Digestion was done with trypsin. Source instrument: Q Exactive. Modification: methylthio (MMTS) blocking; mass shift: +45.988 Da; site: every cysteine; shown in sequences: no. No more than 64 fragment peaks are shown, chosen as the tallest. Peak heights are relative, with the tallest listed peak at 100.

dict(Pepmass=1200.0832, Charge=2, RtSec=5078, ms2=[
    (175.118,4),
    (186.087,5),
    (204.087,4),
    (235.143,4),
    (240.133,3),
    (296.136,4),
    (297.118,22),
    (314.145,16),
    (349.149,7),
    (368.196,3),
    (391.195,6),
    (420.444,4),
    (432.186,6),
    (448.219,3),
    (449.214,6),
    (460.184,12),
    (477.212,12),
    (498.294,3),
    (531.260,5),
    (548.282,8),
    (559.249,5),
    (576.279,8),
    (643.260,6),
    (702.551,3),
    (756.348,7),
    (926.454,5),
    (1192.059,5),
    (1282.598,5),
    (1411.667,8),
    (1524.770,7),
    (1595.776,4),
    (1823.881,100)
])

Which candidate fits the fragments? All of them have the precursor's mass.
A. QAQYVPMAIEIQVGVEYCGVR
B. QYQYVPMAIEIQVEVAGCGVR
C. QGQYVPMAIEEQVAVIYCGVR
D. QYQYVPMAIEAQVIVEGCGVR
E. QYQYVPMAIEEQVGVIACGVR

Chosen: C (QGQYVPMAIEEQVAVIYCGVR).

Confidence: 99%
Peak identities: 175.118 y1; 186.087 b2; 296.136 b3-H2O; 297.118 b3-NH3; 314.145 b3; 349.149 internal GQY; 391.195 internal QYV; 448.219 internal GQYV; 449.214 a4; 460.184 b4-NH3; 477.212 b4; 548.282 a5; 559.249 b5-NH3; 576.279 b5; 643.260 y5; 756.348 y6; 926.454 y8; 1411.667 y12; 1524.770 y13; 1595.776 y14; 1823.881 y16